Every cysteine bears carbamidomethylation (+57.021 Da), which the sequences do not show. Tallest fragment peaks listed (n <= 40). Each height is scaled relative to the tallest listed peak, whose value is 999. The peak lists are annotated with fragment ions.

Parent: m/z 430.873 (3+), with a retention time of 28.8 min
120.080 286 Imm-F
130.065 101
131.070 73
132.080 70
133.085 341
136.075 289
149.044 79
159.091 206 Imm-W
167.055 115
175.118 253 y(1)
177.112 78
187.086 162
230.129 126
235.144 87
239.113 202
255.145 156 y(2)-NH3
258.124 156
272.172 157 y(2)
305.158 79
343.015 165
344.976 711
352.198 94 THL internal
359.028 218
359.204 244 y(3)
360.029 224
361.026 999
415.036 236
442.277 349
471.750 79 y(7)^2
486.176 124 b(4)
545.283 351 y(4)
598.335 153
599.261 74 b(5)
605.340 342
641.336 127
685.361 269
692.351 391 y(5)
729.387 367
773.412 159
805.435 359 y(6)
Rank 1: SCTHLFWSPR
How sure: 0.99
PTMs: only the fixed ones | Theoretical neutral mass: 1289.5975 Da | Explained intensity: 31% | Cleavages seen: 7 of 9 | Species: Drosophila melanogaster | Residues the ladder does not order: S1-T3

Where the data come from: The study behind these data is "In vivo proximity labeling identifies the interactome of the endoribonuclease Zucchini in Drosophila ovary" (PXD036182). Source species: Drosophila melanogaster. The sample: material: ovary; extract: streptavidin-enriched biotinylated peptides. Peptides were generated by digestion with trypsin. The peptide ions were fragmented by HCD; the mass spectrometer was Orbitrap Eclipse.